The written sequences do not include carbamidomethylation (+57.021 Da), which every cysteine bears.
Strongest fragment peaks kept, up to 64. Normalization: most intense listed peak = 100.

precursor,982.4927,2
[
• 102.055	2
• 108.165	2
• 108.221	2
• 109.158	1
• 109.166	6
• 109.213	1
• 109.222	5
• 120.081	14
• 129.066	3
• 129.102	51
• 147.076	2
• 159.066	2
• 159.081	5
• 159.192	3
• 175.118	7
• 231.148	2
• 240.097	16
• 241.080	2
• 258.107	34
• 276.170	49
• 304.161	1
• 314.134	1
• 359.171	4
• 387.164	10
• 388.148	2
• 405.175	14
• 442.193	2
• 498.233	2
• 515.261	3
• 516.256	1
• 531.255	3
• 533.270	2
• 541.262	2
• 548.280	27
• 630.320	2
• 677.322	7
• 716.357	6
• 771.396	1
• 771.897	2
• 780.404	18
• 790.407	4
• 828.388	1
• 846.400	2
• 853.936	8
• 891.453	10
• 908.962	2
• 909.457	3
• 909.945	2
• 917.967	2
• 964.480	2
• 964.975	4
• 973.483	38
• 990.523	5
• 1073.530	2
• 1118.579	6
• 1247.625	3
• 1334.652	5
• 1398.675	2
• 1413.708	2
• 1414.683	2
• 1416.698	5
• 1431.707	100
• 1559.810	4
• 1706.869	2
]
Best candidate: EQFKPSEQVTLEPFER
P(correct): 99%
Not ruled out: n/a
Modifications: none; Elemental formula: C88H134N22O29; Theoretical neutral mass: 1962.9687 Da; Share of listed intensity explained: 81%; Bonds covered: 14 of 15; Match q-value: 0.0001; Organism: Marchantia polymorpha; Residues whose order the peaks leave open: P13-F14
Ion assignments: 102.055 -> a1 | 120.081 -> imm(F) | 175.118 -> y1 | 240.097 -> b2-H2O | 241.080 -> b2-NH3 | 258.107 -> b2 | 276.170 -> FK internal | 304.161 -> y2 | 314.134 -> PSE internal | 387.164 -> b3-H2O | 388.148 -> b3-NH3 | 405.175 -> b3 | 442.193 -> PSEQ internal | 515.261 -> b4-H2O | 531.255 -> y4-NH3 | 533.270 -> b4 | 541.262 -> PSEQV internal | 548.280 -> y4 | 630.320 -> b5 | 677.322 -> y5 | 716.357 -> y12²⁺ | 771.396 -> y13-H2O²⁺ | 771.897 -> y13-NH3²⁺ | 780.404 -> y13²⁺ | 790.407 -> y6 | 828.388 -> b7-H2O | 846.400 -> b7 | 853.936 -> y14²⁺ | 891.453 -> y7 | 908.962 -> y15-H2O²⁺ | 909.457 -> y15-NH3²⁺ | 917.967 -> y15²⁺ | 973.483 -> precursor-H2O²⁺ | 990.523 -> y8 | 1073.530 -> b9 | 1118.579 -> y9 | 1247.625 -> y10 | 1334.652 -> y11 | 1398.675 -> b12-H2O | 1413.708 -> y12-H2O | 1414.683 -> y12-NH3 | 1416.698 -> b12 | 1431.707 -> y12 | 1559.810 -> y13 | 1706.869 -> y14

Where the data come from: Species of origin: Marchantia polymorpha. Experimental condition: run type: fraction series; material: thallus with rhizoids; pooled conditions: Tak-1, Tak-2, Mpfer-1, Mpmri-1; extract: strong cation exchange fractionation; fraction: SCX fraction 7. Digested with trypsin. Run on Q Exactive Plus, fragmented with HCD.